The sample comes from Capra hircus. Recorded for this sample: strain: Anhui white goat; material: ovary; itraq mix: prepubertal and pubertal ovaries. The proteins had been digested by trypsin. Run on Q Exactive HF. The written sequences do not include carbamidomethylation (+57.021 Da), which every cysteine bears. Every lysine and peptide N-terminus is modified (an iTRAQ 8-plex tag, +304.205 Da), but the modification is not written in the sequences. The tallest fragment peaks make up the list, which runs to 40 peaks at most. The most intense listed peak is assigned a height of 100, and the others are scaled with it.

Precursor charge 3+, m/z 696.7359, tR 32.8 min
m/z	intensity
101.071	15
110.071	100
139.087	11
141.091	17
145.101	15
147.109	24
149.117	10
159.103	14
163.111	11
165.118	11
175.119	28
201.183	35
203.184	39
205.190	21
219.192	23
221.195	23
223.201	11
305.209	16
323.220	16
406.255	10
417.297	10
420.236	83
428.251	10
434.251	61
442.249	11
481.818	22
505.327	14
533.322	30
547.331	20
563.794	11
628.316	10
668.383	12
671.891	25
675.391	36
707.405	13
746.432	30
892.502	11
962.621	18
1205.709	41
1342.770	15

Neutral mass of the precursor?
That works out to 2087.186 Da: (m/z − 1.00728) × 3.

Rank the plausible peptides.
1. ELQAHGADELLKR, 99%

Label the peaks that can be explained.
* 175.119 = y1+
* 417.297 = y4++
* 962.621 = y5+
* 481.818 = y5++
* 1205.709 = y8+
* 1342.770 = y9+
* 671.891 = y9++
* 707.405 = y10++
* 434.251 = b1+
* 547.331 = b2+
* 675.391 = b3+
* 746.432 = b4+
* 442.249 = b5++
* 563.794 = b8++
* 628.316 = b9++
* 406.255 = a1+
* 101.071 = imm. Q
* 110.071 = imm. H
* 305.209 = cleaved tag

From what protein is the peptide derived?
Arp2/3 complex 34 kDa subunit (LOC102168811, A0A452E7B0), residues 66 to 78.

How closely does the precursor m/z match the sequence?
Theoretical m/z 696.7389; mass error -4.3 ppm.

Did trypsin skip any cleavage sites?
1 skipped, after K12.